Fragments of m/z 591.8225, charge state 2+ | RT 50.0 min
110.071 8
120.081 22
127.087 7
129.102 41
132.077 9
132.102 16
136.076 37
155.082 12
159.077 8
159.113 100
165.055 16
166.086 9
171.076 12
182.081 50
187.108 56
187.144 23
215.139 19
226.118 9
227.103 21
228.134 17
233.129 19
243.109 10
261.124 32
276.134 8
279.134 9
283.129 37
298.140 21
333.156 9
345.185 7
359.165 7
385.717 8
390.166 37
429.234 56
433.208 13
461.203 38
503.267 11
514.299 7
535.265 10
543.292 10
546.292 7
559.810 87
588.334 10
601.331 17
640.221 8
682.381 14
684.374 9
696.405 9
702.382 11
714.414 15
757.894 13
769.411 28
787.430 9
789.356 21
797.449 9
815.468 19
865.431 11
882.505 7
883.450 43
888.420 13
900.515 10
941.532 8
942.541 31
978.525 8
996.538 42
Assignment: SVINSKASLTY
Estimated confidence: very strong
Modifications: none
Theoretical neutral mass: 1181.6292 Da
Mass error: +1.1 ppm
Bonds covered: 7 of 10
Source protein: Exosome complex exonuclease RRP44 (DIS3, Q9Y2L1)
Residues: 580-590
Organism: Homo sapiens
Measured neutral mass: 1181.630 Da
Peak annotations: 136.076 Imm-Y | 159.113 a2 | 182.081 y1 | 187.108 b2 | 283.129 y2 | 682.381 y6 | 769.411 y7 | 787.430 b8 | 882.505 b9-H2O | 883.450 y8 | 900.515 b9 | 978.525 y9-H2O | 996.538 y9

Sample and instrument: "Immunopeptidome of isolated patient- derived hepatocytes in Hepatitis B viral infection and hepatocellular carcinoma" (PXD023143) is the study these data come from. The origin of the sample is Homo sapiens. Sample details: extract: HLA-I bound peptides (immunoprecipitation). Digestion protocol: none (no protease). MS/MS on Orbitrap Fusion Lumos, fragmentation by HCD.